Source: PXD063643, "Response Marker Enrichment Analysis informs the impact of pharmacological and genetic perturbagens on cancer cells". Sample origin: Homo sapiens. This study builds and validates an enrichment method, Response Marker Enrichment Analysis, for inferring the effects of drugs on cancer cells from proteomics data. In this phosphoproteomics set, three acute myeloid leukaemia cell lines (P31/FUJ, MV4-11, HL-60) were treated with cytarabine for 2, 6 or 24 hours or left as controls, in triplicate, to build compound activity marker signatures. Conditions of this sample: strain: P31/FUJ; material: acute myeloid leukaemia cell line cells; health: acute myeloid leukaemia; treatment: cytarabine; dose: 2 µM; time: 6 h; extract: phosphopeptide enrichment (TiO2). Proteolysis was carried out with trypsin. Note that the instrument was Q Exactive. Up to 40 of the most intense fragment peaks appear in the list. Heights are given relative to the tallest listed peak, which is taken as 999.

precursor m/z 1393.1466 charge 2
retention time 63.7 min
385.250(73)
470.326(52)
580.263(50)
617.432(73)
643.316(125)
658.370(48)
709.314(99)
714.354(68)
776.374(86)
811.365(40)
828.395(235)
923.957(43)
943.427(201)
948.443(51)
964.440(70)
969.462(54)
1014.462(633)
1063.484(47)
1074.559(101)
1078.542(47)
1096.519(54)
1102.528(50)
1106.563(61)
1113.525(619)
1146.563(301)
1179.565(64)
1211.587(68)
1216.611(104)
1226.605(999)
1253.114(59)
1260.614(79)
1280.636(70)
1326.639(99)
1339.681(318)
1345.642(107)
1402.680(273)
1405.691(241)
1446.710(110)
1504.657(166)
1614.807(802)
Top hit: PEAAQNGQS(+79.97)PMAALILVADNAGGSHASK, probability 90%
PTMs: phosphorylation on S9
Calculated mass: 2784.2902 Da
Precursor error: -4.1 ppm
Matched intensity: 48%
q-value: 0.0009
Specificity: one end was not made by the enzyme
Peak identities:
643.316 → y7
714.354 → y8
811.365 → y9-NH3
828.395 → y9
943.427 → y10
1014.462 → y11
1096.519 → y12-NH3
1113.525 → y12
1226.605 → y13
1339.681 → y14